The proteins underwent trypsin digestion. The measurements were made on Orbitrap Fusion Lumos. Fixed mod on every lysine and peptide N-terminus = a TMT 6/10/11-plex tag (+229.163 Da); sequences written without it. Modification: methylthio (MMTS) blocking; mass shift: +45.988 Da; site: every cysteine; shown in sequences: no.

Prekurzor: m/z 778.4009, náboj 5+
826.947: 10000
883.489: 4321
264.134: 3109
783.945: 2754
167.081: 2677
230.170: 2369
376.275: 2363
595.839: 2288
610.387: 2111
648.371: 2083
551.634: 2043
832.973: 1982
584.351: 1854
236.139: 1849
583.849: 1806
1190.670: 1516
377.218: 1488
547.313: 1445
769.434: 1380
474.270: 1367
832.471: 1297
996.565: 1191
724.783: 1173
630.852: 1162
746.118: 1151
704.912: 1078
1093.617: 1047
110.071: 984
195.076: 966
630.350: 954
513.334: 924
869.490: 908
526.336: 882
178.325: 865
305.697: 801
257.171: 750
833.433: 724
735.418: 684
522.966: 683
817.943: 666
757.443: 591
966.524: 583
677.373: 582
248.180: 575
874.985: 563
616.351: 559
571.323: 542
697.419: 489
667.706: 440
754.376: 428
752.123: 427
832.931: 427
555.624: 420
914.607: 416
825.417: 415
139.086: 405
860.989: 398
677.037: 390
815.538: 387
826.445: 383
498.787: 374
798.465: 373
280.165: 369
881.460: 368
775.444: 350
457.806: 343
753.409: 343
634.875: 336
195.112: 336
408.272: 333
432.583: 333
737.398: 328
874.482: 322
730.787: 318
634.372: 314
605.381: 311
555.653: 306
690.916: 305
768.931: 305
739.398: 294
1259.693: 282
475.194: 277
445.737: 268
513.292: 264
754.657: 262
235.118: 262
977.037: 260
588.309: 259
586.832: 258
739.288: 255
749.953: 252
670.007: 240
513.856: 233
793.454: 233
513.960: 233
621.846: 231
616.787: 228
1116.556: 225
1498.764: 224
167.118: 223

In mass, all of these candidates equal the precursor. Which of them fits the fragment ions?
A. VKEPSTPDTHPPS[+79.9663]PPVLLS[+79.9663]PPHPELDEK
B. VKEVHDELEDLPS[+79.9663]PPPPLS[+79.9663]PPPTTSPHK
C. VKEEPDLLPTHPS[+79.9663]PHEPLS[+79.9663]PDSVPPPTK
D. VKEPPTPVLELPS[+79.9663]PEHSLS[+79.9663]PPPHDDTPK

(B)
Matched b and y ions stand at 3 for A, 30 for B, 4 for C and 3 for D.

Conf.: 99%
Marked peaks: 376.275 is y_1+; 513.334 is y_2+; 257.171 is y_2++; 610.387 is y_3+; 305.697 is y_3++; 697.419 is y_4+; 798.465 is y_5+; 996.565 is y_7+; 498.787 is y_7++; 1093.617 is y_8+; 547.313 is y_8++; 1190.670 is y_9+; 595.839 is y_9++; 832.931 is y_13++; 555.624 is y_13+++; 881.460 is y_14++; 815.538 is b_3+; 408.272 is b_3++; 914.607 is b_4+; 457.806 is b_4++; 526.336 is b_5++; 583.849 is b_6++; 648.371 is b_7++; 432.583 is b_7+++; 704.912 is b_8++; 769.434 is b_9++; 513.292 is b_9+++; 826.947 is b_10++; 551.634 is b_10+++; 883.489 is b_11++; 586.832 is y_9-H2O++; 1259.693 is y_10-H3PO4+; 630.350 is y_10-H3PO4++; 735.418 is y_12-H3PO4++; 783.945 is y_13-H3PO4++; 832.471 is y_14-H3PO4++; 817.943 is b_10-H2O++; 874.482 is b_11-H2O++; 966.524 is b_13-H3PO4++; 167.118 is PP-CO internal; 195.112 is PP internal; 235.118 is PH internal; 475.194 is LPS[+79.9663]P internal; 110.071 is imm. H; 230.170 is cleaved tag; 584.351 is b_6++ 13C; 630.852 is y_10-H3PO4++ 13C; 832.973 is y_14-H3PO4++ 13C; 833.433 is y_13++ 13C; 874.985 is b_11-H2O++ 13C